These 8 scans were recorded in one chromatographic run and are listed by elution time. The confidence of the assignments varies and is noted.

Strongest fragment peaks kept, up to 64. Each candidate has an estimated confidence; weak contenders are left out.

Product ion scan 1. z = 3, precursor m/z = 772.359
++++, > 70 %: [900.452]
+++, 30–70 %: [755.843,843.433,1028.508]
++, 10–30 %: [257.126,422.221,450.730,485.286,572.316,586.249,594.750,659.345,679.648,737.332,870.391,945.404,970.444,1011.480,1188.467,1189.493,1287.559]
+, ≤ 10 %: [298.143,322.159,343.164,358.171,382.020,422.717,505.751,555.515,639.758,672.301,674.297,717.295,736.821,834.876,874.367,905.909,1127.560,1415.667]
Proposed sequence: AGGATGGGGSSGGAQDVQGPSSSGPGVR (fairly confident, 90%)
Assigned peaks:
257.13 → b4
343.16 → internal QDV
358.17 → b5
422.22 → y9 2+
450.73 → y10 2+
485.29 → y5
505.75 → y11-H2O 2+
572.32 → y6
586.25 → b9
659.35 → y7
843.43 → y9
874.37 → b13
900.45 → y10
945.40 → b14
970.44 → y23-H2O 2+
1011.48 → y11-NH3
1028.51 → y11
1287.56 → b17

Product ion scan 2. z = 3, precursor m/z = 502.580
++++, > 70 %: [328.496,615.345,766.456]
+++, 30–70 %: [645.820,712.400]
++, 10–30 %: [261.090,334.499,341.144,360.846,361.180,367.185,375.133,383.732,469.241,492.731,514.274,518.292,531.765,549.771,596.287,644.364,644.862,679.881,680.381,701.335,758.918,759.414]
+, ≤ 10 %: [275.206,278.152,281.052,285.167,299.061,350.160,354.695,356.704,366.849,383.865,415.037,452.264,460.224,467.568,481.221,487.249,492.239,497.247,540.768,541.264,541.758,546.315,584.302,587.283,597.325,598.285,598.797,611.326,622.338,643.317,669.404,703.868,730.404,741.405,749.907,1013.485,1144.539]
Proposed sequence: SQVEGEEREALMK (fairly confident, 90%)
Assigned peaks:
278.15 → y2
531.77 → y9 2+
587.28 → y10-H2O 2+
596.29 → y10 2+
645.82 → y11 2+
701.34 → y12-NH3 2+
730.40 → y6-NH3
Probably co-isolated: MENLGTAGARPPPPPGGEKK (4+, m/z 501.76): b2 261.09, y2 275.21, b3 375.13, y5 518.29, y6 615.35, y7 712.40

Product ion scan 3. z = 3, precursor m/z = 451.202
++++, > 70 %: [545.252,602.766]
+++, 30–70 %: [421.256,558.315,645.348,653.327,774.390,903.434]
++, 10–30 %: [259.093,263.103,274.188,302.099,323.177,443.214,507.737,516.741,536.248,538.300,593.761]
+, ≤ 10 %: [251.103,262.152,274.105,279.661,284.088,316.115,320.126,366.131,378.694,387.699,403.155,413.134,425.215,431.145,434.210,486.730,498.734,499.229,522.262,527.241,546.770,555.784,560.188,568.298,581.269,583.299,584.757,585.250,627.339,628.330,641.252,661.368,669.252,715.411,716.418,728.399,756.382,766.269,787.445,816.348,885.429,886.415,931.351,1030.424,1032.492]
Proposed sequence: FDGEEESHFVR (confident, 99%)
Assigned peaks:
259.09 → internal EE
263.10 → b2
274.19 → y2
279.66 → y4 2+
284.09 → internal DGE-H2O
302.10 → internal DGE
316.12 → internal GEE
320.13 → b3
323.18 → y5 2+
378.69 → y6-H2O 2+
387.70 → y6 2+
421.26 → y3
431.15 → internal DGEE
443.21 → y7-H2O 2+
507.74 → y8-H2O 2+
516.74 → y8 2+
536.25 → y9-H2O 2+
545.25 → y9 2+
558.32 → y4
593.76 → y10-H2O 2+
602.77 → y10 2+
627.34 → y5-H2O
645.35 → y5
756.38 → y6-H2O
774.39 → y6
885.43 → y7-H2O
886.42 → y7-NH3
903.43 → y7
931.35 → b8

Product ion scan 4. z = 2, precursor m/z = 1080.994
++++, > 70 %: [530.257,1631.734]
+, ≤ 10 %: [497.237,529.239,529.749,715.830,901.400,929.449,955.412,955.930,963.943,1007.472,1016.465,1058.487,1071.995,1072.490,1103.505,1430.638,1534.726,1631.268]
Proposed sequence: SFPAVNDVTGDERQDPREE (fairly confident, 90%)
Assigned peaks:
497.24 → internal PAVND
529.24 → internal DERQ
530.26 → y4
715.83 → y12 2+
929.45 → y7
963.94 → y17 2+
1007.47 → b18 2+
1058.49 → y8
1072.00 → precursor-H2O 2+
1072.49 → precursor-NH3 2+
1103.51 → b11
1631.73 → b15

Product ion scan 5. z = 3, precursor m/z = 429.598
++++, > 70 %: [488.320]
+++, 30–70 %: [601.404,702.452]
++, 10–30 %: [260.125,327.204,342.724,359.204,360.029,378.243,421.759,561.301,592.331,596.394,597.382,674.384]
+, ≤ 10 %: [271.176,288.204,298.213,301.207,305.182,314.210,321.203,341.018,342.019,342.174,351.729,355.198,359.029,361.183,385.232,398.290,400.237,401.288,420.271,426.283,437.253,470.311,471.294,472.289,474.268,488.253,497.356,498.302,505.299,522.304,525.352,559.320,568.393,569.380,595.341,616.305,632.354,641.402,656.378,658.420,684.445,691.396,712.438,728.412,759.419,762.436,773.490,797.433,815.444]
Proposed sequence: RGLVVAVSSLTGK (fairly confident, 90%)
Assigned peaks:
305.18 → y3
398.29 → a4
426.28 → b4
497.36 → a5
505.30 → y5
525.35 → b5
568.39 → a6
592.33 → y6
596.39 → b6
691.40 → y7
762.44 → y8

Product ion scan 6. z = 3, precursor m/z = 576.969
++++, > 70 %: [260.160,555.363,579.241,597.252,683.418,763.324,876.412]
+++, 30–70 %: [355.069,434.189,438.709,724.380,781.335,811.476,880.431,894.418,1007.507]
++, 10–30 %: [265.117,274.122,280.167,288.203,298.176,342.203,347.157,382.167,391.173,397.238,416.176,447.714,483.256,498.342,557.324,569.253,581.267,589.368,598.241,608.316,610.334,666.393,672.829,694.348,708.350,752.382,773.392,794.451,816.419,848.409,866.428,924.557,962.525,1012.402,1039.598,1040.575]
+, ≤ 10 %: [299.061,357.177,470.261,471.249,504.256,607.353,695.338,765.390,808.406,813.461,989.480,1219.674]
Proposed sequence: LSLAEADGDHIYGVIR (fairly confident, 90%)
Assigned peaks:
288.20 → y2
607.35 → y5
608.32 → y11 2+
672.83 → y12 2+
708.35 → y13 2+
808.41 → y15 2+

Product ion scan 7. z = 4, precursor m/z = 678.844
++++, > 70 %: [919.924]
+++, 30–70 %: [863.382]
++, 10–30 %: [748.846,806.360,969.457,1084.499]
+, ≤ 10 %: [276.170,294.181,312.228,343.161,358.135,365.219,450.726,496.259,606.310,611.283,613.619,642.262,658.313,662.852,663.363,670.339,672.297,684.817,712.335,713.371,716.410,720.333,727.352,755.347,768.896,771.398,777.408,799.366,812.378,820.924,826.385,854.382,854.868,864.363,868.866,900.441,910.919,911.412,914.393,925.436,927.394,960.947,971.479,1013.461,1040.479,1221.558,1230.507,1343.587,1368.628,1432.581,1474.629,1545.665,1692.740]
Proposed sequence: DGLRSELEATSQTLEQTHGQLAATR (fairly confident, 90%)
Assigned peaks:
276.17 → y2
450.73 → b8 2+
606.31 → y11 2+
658.31 → b6
662.85 → y12 2+
713.37 → y13 2+
716.41 → y7
768.90 → y14-NH3 2+
771.40 → b7
777.41 → y14 2+
820.92 → y15 2+
900.44 → b8
971.48 → b9
Probably co-isolated: VVINDGAFHAVDSSEMAFK (3+, m/z 679.66): y2 294.18, b3 312.23, y3 365.22, y4 496.26, y6 712.34, y7 799.37, y8 914.39, y9 1013.46, y10 1084.50, y11 1221.56, y12 1368.63

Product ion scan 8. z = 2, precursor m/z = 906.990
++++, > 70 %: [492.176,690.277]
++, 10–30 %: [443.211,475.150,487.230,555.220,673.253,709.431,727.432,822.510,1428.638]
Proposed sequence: VTLAAGLTLLGIPTPDNM(ox) (tentative, 60%)
Assigned peaks:
475.15 → y4-NH3
492.18 → y4
673.25 → y6-NH3
690.28 → y6
709.43 → b8-H2O
727.43 → b8
822.51 → b9-H2O

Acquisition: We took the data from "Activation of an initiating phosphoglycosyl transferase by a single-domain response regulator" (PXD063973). Material from Myxococcus xanthus DK 1622 was analysed. Recorded for this sample: strain: DK1622 background; material: cells. Digested with trypsin. These are HCD spectra acquired on Orbitrap Exploris 480.